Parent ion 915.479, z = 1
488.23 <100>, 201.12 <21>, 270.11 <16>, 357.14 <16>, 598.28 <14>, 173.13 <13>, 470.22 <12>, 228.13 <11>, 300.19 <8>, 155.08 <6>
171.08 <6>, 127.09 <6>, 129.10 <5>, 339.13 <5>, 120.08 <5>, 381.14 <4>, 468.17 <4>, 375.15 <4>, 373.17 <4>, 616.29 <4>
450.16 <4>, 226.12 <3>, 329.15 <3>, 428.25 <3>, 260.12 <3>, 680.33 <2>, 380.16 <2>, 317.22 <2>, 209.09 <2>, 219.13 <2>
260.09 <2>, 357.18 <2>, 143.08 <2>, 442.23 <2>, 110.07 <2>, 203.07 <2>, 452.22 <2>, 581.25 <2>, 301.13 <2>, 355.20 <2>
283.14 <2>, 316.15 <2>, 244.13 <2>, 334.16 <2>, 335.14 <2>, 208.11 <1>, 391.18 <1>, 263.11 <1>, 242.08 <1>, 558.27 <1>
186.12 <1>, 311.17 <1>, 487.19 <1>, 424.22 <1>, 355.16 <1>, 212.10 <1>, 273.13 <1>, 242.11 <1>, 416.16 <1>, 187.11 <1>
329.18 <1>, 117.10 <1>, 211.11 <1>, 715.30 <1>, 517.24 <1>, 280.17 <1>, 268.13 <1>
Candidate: TVVQPGDSL (prob. 99%)
Mods: none; Explained intensity: 73%; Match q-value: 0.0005; Organism: Homo sapiens; Residues the ladder does not order: T1-V2, S8-L9
Peaks accounted for:
| m/z | ion |
|---|---|
| 127.09 | internal-PG-CO |
| 155.08 | internal-PG |
| 173.13 | a2+ |
| 201.12 | b2+ |
| 203.07 | internal-DS |
| 219.13 | y2+ |
| 226.12 | internal-QP |
| 228.13 | internal-VQ |
| 242.08 | internal-GDS-H2O |
| 260.09 | internal-GDS |
| 270.11 | internal-PGD |
| 283.14 | internal-QPG |
| 300.19 | b3+ |
| 316.15 | y3-H2O+ |
| 334.16 | y3+ |
| 357.14 | internal-PGDS |
| 373.17 | y4-H2O+ |
| 391.18 | y4+ |
| 428.25 | b4+ |
| 470.22 | y5-H2O+ |
| 488.23 | y5+ |
| 598.28 | y6-H2O+ |
| 616.29 | y6+ |
| 680.33 | b7-NH3+ |

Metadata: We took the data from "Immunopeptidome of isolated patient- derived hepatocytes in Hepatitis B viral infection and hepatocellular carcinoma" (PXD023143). The analysed material came from Homo sapiens. Conditions of this sample: extract: HLA-I bound peptides (immunoprecipitation). No protease was used to prepare these peptides. MS2 spectra: HCD, acquired on Orbitrap Fusion Lumos.